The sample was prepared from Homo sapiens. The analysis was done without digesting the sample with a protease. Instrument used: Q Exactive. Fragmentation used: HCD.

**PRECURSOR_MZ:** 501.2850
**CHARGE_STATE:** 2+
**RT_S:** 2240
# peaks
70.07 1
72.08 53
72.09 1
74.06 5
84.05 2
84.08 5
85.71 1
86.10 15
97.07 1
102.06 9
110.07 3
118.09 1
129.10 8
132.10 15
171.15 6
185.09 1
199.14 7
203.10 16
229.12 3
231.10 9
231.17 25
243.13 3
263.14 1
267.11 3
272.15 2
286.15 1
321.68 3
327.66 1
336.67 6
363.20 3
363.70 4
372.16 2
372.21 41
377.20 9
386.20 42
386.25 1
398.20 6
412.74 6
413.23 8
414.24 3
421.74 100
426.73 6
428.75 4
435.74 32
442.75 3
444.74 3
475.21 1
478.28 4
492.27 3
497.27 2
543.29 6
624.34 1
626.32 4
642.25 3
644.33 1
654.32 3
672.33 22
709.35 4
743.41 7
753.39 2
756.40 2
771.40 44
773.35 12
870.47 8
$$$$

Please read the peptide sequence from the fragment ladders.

Precursor record: m/z 501.2850 | charge 2+ | neutral mass 1000.555 Da.

b ions in order from the N-terminus, measured from a proton (1.007):
b2 286.15: +285.14 = a gap, perhaps E + R, or V + W
b3 414.24: +128.09 = K
b4 543.29: +129.05 = E
b5 672.33: +129.04 = E
b6 771.40: +99.07 = V
b7 870.47: +99.07 = V
From the last b ion up to MH+ less water: 113.08 = L/I

That gives [gap 285.14]KEEVVL; these steps do not settle the rest. Leu and Ile weigh the same, so both are written L.

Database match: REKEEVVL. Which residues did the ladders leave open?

- RE: calculated 285.144, observed 285.14
Whole peptide: calculated 1000.555 Da, measured 1000.555.

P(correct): 0.98
Peak annotations: 132.10 = y_1, 231.17 = y_2, 286.15 = b_2, 414.24 = b_3, 543.29 = b_4, 272.15 = b_4 2+, 672.33 = b_5, 336.67 = b_5 2+, 771.40 = b_6, 386.20 = b_6 2+, 870.47 = b_7, 435.74 = b_7 2+, 263.14 = b_4-H2O 2+, 654.32 = b_5-H2O, 327.66 = b_5-H2O 2+, 753.39 = b_6-H2O, 377.20 = b_6-H2O 2+, 426.73 = b_7-H2O 2+, 386.25 = a_3, 743.41 = a_6, 492.27 = prec-H2O 2+, 171.15 = internal VV-CO, 199.14 = internal VV, 229.12 = internal EV, 72.08 = V immonium, 84.05 = E-H2O immonium, 84.08 = K-NH3 immonium, 86.10 = L/I immonium, 102.06 = E immonium
Probably co-isolated: TEM[Oxidation]EVHEL (2+, m/z 502.22): 231.10 = b_2, 398.20 = y_3, 497.27 = y_4, 626.32 = y_5, 773.35 = y_6